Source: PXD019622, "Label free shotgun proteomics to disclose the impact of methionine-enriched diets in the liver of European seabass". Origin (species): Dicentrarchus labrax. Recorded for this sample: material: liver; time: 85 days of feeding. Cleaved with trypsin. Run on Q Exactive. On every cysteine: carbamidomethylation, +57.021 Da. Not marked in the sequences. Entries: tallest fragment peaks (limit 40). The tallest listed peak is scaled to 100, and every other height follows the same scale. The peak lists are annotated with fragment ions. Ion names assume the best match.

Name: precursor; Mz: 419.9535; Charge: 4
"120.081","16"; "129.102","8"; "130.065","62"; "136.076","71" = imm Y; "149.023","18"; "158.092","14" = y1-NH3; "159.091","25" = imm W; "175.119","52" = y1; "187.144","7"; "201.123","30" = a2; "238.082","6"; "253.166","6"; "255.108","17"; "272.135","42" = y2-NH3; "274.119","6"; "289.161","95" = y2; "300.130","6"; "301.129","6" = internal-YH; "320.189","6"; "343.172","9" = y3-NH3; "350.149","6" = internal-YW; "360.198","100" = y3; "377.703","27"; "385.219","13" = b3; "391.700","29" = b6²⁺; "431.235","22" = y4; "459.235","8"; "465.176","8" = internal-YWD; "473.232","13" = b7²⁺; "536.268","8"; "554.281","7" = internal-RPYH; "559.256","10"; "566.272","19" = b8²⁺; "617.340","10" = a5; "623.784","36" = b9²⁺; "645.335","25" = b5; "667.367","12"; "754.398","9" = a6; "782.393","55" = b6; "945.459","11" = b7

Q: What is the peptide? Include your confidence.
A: DIRPYHYWDAANR
Probability correct: 98%

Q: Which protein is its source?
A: Aspartate aminotransferase (A0A8C4DXH3), residues 158 to 170; the same sequence is also encoded elsewhere (other genes: 1).